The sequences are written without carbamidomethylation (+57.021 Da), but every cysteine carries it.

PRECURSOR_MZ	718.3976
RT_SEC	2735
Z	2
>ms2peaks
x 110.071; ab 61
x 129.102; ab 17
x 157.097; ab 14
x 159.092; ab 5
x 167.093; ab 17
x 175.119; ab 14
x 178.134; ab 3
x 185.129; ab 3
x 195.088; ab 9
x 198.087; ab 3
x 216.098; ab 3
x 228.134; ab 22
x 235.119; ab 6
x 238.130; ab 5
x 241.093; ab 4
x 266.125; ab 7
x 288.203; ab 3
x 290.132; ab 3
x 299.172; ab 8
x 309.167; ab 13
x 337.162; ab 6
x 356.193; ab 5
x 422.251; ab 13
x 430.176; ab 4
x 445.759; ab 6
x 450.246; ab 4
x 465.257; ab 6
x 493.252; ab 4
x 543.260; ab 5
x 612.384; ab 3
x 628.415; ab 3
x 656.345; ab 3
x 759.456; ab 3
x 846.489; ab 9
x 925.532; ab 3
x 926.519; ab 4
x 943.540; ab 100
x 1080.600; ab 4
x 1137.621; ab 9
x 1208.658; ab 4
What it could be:
  (+43.01)-IAAGHPSMNLLLR, 99%
Formula: C62H106N20O17S
Calculated mass: 1434.7766 Da
Precursor mass error: +2.8 ppm
Bonds covered: 10 of 12
Protein match: Isocitrate dehydrogenase [NAD] subunit alpha, mitochondrial (IDH3A, P50213)
Residues: 103-115
Stretches of unproven order: N9-L11
Annotation:
175.12 → y1
288.20 → y2
628.42 → y5
759.46 → y6
846.49 → y7
943.54 → y8
1080.60 → y9
1137.62 → y10
1208.66 → y11
157.10 → b1
228.13 → b2
299.17 → b3
356.19 → b4
493.25 → b5
925.53 → y8-H2O
926.52 → y8-NH3
129.10 → a1
465.26 → a5
167.09 → internal-GH-CO
195.09 → internal-GH
235.12 → internal-HP
266.13 → internal-AGH
337.16 → internal-AAGH
430.18 → internal-PSMN
543.26 → internal-PSMNL
656.35 → internal-PSMNLL
110.07 → H immonium

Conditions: The origin of the sample is Homo sapiens. The sample: clinical group: histologically normal; time: adult; material: CD4+ T cells; extract: basic reversed-phase peptide fractionation; method: basic reversed-phase fractionation, LTQ Orbitrap Velos; fraction: 02. Tandem mass spectra were obtained by HCD.